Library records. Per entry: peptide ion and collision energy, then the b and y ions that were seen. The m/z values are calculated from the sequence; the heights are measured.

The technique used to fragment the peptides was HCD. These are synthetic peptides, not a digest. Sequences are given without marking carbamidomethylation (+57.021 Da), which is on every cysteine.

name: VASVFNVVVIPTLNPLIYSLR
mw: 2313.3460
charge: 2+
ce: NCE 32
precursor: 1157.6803
peakList:
  258.14: 4  # b3
  618.32: 4  # b6
  717.39: 11  # b7
  816.46: 5  # b8
  861.52: 5  # y7
  915.53: 4  # b9
  1072.63: 3  # y19^2+
  1286.75: 100  # y11
  1399.83: 34  # y12
  1498.90: 34  # y13
  1597.97: 34  # y14
  1697.04: 5  # y15

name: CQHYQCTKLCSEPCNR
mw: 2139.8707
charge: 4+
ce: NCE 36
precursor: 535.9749
peakList:
  175.12: 10  # y1
  273.63: 25  # y4^2+
  289.10: 4  # b2
  289.16: 7  # y2
  359.14: 3  # b5^2+
  426.16: 16  # b3
  449.19: 25  # y3
  546.25: 100  # y4
  589.22: 8  # b4
  610.27: 2  # b9^2+
  675.29: 2  # y5
  690.29: 2  # b10^2+
  717.28: 8  # b5
  762.32: 5  # y6
  877.31: 3  # b6
  922.35: 4  # y7
  978.36: 6  # b7

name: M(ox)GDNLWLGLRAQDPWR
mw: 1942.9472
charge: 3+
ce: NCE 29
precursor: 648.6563
peakList:
  175.12: 27  # y1
  205.06: 13  # b2
  320.09: 11  # b3
  361.20: 16  # y2
  434.13: 8  # b4
  458.25: 100  # y3
  464.74: 6  # y7^2+
  521.28: 5  # y8^2+
  547.22: 8  # b5
  549.79: 48  # y9^2+
  606.34: 67  # y10^2+
  686.35: 5  # b12^2+
  699.38: 96  # y11^2+
  755.92: 28  # y12^2+
  772.37: 3  # y6
  812.94: 38  # y13^2+
  870.45: 26  # y14^2+
  898.96: 43  # y15^2+
  1041.56: 5  # y8

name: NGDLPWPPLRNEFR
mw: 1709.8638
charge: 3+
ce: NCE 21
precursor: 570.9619
peakList:
  172.07: 9  # b2
  175.12: 1  # y1
  287.10: 19  # b3
  322.19: 1  # y2
  400.18: 12  # b4
  466.26: 1  # y7^2+
  514.79: 12  # y8^2+
  607.83: 7  # y9^2+
  656.35: 100  # y10^2+
  683.31: 1  # b6
  712.89: 17  # y11^2+
  770.41: 10  # y12^2+
  798.92: 7  # y13^2+
  990.50: 1  # b9

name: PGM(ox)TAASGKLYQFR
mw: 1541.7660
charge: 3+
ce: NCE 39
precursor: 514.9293
peakList:
  155.08: 59  # b2
  175.12: 88  # y1
  302.12: 18  # b3
  322.19: 13  # y2
  403.16: 12  # b4
  427.75: 8  # y6^2+
  450.25: 28  # y3
  499.77: 16  # y8^2+
  535.29: 12  # y9^2+
  570.81: 16  # y10^2+
  613.31: 100  # y4
  621.34: 17  # y11^2+
  723.36: 7  # y13^2+
  726.39: 84  # y5
  854.49: 13  # y6
  911.51: 28  # y7
  998.54: 26  # y8
  1069.58: 27  # y9
  1140.62: 13  # y10
  1241.66: 6  # y11

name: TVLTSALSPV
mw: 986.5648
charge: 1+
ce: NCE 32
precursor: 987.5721
peakList:
  201.12: 58  # b2
  215.14: 100  # y2
  302.17: 38  # y3
  314.21: 52  # b3
  415.26: 31  # y4
  486.29: 26  # y5
  502.29: 14  # b5
  573.32: 87  # y6
  674.37: 3  # y7
  686.41: 24  # b7
  773.44: 19  # b8
  870.49: 1  # b9

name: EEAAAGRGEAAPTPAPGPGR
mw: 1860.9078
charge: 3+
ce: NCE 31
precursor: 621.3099
peakList:
  175.12: 5  # y1
  242.14: 24  # y5^2+
  259.09: 10  # b2
  277.66: 2  # y6^2+
  326.18: 31  # y7^2+
  329.19: 2  # y3
  330.13: 5  # b3
  386.21: 4  # y4
  425.23: 10  # y9^2+
  436.20: 5  # b9^2+
  460.75: 2  # y10^2+
  471.72: 4  # b10^2+
  483.27: 70  # y5
  507.24: 5  # b11^2+
  554.30: 11  # y6
  555.76: 2  # b12^2+
  606.29: 3  # b13^2+
  651.36: 100  # y7
  685.33: 4  # b7
  695.86: 9  # y15^2+
  731.38: 15  # y16^2+
  752.40: 10  # y8
  766.90: 12  # y17^2+
  802.42: 36  # y18^2+
  849.46: 34  # y9
  871.39: 3  # b9
  942.43: 9  # b10
  1013.46: 43  # b11
  1211.57: 10  # b13